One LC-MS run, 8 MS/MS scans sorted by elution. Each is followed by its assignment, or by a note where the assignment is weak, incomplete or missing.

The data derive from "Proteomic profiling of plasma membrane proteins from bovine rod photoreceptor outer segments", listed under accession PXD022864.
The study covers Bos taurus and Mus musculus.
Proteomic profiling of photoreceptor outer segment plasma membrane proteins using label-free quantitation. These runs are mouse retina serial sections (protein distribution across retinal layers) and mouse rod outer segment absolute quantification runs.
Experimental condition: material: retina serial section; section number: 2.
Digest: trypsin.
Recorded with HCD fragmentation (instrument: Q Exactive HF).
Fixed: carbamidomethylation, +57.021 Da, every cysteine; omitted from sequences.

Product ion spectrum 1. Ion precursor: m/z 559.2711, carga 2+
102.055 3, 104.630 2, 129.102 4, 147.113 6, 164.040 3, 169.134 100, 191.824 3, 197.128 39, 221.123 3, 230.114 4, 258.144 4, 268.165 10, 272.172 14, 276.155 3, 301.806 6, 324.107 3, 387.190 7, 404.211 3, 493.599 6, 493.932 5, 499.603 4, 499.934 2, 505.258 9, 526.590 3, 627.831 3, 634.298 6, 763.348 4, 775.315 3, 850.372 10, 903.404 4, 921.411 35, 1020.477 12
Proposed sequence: PVASEETQEK (confident, 99%)
PTMs: none
Formula: C46H76N12O20
Theoretical neutral mass: 1116.5299 Da
Precursor neutral mass: 1116.528 Da
Stretches of unproven order: none
Matched peaks:
169.134 a2
197.128 b2
921.411 y8
1020.477 y9
268.165 b3
850.372 y7
505.258 y4
387.190 y3-17
147.113 y1
634.298 y5
129.102 y1-18
230.114 int(TQ)
763.348 y6
903.404 y8-18
258.144 y2-18
276.155 y2
404.211 y3
102.055 immonium E

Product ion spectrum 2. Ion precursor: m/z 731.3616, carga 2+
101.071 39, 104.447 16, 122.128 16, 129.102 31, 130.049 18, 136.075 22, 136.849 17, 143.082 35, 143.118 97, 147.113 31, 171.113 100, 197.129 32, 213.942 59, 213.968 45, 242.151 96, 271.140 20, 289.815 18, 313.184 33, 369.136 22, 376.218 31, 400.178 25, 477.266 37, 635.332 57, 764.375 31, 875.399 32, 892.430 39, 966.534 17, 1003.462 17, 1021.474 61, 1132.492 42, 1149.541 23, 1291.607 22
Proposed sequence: AVAAQQ[+0.9840]QESATTQK (confident, 98%)
PTMs: deamidation on Q6
Formula: C59H100N18O25
Theoretical neutral mass: 1460.7107 Da
Precursor neutral mass: 1460.709 Da
Stretches of unproven order: A1-V2, S9-A10, T12-Q13
Matched peaks:
171.113 b2
143.118 a2
242.151 b3
1021.474 y9
635.332 y6
1132.492 y10-17
892.430 y8
101.071 immonium Q
477.266 y4
143.082 int(AA)
313.184 b4
875.399 y8-17
129.102 y1-18
376.218 y3
764.375 y7
147.113 y1
400.178 int(AAQQ[+0.9840])
1149.541 y10
1291.607 y12
271.140 int(AAQ)
1003.462 y9-18

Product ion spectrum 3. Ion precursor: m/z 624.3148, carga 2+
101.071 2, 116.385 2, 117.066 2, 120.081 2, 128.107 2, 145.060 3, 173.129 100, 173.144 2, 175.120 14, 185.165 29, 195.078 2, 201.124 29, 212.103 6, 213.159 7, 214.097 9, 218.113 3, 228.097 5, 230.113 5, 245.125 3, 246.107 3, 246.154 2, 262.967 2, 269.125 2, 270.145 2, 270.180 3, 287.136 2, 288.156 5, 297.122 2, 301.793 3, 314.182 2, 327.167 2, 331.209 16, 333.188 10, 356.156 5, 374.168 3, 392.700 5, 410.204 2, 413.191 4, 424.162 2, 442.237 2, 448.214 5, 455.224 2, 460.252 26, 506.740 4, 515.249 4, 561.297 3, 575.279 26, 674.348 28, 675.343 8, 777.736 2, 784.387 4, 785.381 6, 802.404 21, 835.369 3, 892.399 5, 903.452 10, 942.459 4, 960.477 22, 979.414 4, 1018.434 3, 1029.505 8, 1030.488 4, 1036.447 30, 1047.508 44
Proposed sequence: SLSGTQVDEGVR (confident, 99%)
PTMs: none
Formula: C50H86N16O21
Theoretical neutral mass: 1246.6153 Da
Precursor neutral mass: 1246.615 Da
Peptide ends: one end was not made by the enzyme
Stretches of unproven order: S1-L2, G10-V11
Matched peaks:
173.129 a2
1047.508 y10
201.124 b2
674.348 y6
575.279 y5
460.252 y4
960.477 y9
802.404 y7
331.209 y3
175.120 y1
903.452 y8
1029.505 y10-18
212.103 int(TQ-18)
785.381 y7-17
228.097 int(SGT-18)
230.113 int(TQ)
288.156 b3
392.700 y7-18^2+
1030.488 y10-17
942.459 y9-18
515.249 y10-18^2+
145.060 int(SG)
246.107 int(SGT)
374.168 int(SGTQ)
327.167 b4-18
270.145 b3-18
269.125 int(GTQ-18)
287.136 int(GTQ)
442.237 y4-18
314.182 y3-17
101.071 immonium Q
117.066 int(SG-28)

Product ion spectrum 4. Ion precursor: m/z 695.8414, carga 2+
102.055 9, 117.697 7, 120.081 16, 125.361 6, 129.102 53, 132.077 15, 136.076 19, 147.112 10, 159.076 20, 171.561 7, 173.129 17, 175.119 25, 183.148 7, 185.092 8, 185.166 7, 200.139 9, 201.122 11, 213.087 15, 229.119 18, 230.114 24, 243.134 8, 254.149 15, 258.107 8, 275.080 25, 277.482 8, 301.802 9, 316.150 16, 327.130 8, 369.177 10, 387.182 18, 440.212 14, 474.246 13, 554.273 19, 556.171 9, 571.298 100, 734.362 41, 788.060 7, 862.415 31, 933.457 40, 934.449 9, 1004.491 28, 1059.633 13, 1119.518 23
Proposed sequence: ASLDAAQYPPW[+15.9949]R (tentative, 55%) or ASLDAAQYPP[+15.9949]WR (doubtful, 15%)
Precursor neutral mass: 1389.668 Da
Matched peaks (top candidate):
571.298 y4
734.362 y5
933.457 y7
862.415 y6
1004.491 y8
175.119 y1
1119.518 y9
159.076 b2
554.273 y4-17
136.076 immonium Y
229.119 int(LD)
387.182 b4
173.129 int(SL-28)
316.150 int(SLD)
254.149 b3-18
440.212 b5-18
474.246 y3
201.122 int(SL)
369.177 b4-18
258.107 int(DAA)

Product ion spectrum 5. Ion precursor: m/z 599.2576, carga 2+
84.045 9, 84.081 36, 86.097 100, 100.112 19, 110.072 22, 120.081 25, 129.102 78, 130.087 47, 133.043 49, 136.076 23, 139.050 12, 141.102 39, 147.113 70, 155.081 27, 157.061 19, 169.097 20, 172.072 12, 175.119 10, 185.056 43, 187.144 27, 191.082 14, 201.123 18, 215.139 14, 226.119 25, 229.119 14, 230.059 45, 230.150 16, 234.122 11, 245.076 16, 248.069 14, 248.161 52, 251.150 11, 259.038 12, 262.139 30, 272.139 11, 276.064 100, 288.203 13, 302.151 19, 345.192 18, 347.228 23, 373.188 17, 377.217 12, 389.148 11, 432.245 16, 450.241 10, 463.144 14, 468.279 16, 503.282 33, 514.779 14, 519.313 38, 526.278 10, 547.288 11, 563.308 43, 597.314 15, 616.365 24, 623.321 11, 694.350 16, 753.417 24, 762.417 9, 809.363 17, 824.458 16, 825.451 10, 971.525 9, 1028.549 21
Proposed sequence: CDIDEW[+31.9898]VTK (fairly confident, 90%)
PTMs: dioxidation on W6
Formula: C50H76N12O20S
Theoretical neutral mass: 1196.5020 Da
Precursor neutral mass: 1196.501 Da
Stretches of unproven order: C1-D2, E5-W6
Matched peaks:
86.097 immonium L/I
276.064 b2
129.102 y1-18
147.113 y1
248.161 y2
133.043 a1
130.087 y1-17
84.081 immonium K-17
347.228 y3
809.363 y6
694.350 y5
230.150 y2-18
248.069 a2
463.144 int(DEW[+31.9898])
389.148 b3
547.288 y4-18
84.045 immonium E-18

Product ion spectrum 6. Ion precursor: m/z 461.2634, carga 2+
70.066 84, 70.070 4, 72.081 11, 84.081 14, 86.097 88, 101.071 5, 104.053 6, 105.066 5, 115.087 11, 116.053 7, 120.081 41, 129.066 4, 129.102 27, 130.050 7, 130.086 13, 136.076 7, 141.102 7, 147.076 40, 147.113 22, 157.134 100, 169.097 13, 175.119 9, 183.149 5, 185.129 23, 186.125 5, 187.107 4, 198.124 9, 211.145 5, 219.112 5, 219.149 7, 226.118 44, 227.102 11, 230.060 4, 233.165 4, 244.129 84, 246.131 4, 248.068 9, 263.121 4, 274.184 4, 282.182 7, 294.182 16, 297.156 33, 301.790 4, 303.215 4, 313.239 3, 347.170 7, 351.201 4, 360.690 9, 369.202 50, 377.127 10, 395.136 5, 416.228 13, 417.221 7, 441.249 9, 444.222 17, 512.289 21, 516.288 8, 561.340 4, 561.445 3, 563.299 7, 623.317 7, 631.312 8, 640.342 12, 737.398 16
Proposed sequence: ALPQAFFK (confident, 99%)
PTMs: none
Formula: C46H68N10O10
Theoretical neutral mass: 920.5120 Da
Precursor neutral mass: 920.512 Da
Peptide ends: one end was not made by the enzyme
Stretches of unproven order: A1-L2
Matched peaks:
157.134 a2
86.097 immonium L/I
70.066 immonium P
369.202 y6^2+
226.118 int(PQ)
120.081 immonium F
297.156 int(PQA)
129.102 y1-18
185.129 b2
147.113 y1
512.289 y4
444.222 int(PQAF)
294.182 y2
737.398 y6
84.081 immonium K-17
130.086 y1-17
640.342 y5
198.124 int(PQ-28)
360.690 y6-17^2+
441.249 y3
347.170 int(QAF)
623.317 y5-17
282.182 b3
183.149 int(LP-28)
219.112 int(AF)
101.071 immonium Q
211.145 int(LP)

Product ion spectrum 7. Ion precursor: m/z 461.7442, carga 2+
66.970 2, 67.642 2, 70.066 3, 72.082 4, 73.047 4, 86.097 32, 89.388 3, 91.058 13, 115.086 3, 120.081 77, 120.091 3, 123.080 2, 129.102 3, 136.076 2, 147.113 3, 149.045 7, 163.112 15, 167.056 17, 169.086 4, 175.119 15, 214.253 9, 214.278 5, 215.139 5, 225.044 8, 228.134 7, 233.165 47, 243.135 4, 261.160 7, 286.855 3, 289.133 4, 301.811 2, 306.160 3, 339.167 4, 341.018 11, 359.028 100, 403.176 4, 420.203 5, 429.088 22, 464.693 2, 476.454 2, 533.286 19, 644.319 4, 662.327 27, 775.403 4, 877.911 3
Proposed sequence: FLELNMR (confident, 99%)
PTMs: none
Formula: C41H67N11O11S
Theoretical neutral mass: 921.4742 Da
Precursor neutral mass: 921.474 Da
Peptide ends: one end was not made by the enzyme
Stretches of unproven order: F1-L2
Matched peaks:
120.081 immonium F
233.165 a2
86.097 immonium L/I
662.327 y5
533.286 y4
175.119 y1
228.134 int(LN)
261.160 b2
420.203 y3
215.139 int(LE-28)
644.319 y5-18
243.135 int(LE)
289.133 y2-17
403.176 y3-17
306.160 y2

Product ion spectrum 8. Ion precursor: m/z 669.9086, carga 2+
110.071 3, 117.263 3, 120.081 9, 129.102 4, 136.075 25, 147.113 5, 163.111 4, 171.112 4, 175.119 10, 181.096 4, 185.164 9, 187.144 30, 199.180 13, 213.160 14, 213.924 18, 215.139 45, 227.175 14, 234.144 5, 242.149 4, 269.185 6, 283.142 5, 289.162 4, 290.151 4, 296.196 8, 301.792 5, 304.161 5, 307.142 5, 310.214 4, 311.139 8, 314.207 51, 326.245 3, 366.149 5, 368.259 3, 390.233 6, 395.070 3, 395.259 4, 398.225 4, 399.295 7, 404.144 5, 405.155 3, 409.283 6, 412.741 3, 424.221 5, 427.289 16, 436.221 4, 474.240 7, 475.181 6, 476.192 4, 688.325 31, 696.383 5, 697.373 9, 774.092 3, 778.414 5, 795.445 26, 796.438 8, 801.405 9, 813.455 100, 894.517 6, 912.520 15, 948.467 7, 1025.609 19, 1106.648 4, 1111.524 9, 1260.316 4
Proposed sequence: TLVLVP[+15.9949]LLANNR (leaning, 70%)
Precursor neutral mass: 1337.803 Da
Matched peaks:
813.455 y7
314.207 b3
215.139 b2
187.144 a2
1025.609 y9
427.289 b4
912.520 y8
213.160 int(LV)
227.175 int(LL)
199.180 int(LL-28)
175.119 y1
185.164 int(LV-28)
296.196 b3-18
474.240 y4
399.295 a4
409.283 b4-18
289.162 y2
326.245 int(LVL)